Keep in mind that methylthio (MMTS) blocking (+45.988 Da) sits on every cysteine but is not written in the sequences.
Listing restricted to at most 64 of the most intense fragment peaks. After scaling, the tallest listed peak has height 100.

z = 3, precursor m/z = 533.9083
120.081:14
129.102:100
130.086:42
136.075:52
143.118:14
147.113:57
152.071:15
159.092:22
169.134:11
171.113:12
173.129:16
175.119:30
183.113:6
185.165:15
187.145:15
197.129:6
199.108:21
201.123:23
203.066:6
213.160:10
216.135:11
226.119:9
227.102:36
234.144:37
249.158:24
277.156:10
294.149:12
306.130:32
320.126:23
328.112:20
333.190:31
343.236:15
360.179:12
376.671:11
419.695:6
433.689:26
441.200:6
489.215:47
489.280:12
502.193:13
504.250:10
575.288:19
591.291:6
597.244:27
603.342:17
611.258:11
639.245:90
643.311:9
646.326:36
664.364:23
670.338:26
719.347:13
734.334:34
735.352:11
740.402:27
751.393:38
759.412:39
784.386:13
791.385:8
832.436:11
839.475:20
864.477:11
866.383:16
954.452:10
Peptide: DDRDHINPDDLM(+15.99)K (prob. 99%)
Modified residues: oxidation on M12
Theoretical neutral mass: 1598.6995 Da
Precursor error: +2.2 ppm
Intensity explained: 39%
Measured neutral mass: 1598.703 Da
Order taken from the database: D1-D4, P8-D10
What each peak is: 129.10: y1-H2O, 130.09: y1-NH3, 147.11: y1, 203.07: a2, 294.15: y2, 320.13: b5 2+, 328.11: int(PDD), 343.24: y3-CH4SO, 376.67: b6 2+, 433.69: b7 2+, 441.20: int(PDDL), 502.19: b4, 504.25: y4-H2O, 597.24: b10 2+, 639.25: b5, 670.34: y6-CH4SO, 734.33: y6, 784.39: y7-CH4SO, 866.38: b7

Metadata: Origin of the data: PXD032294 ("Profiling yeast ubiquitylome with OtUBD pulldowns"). Organism(s): Saccharomyces cerevisiae. Sample details: material: whole cell lysate, affinity pulldown eluate; medium: YPD; time: mid-exponential phase. The peptides result from digestion with trypsin. What were the spectra measured on? Q Exactive.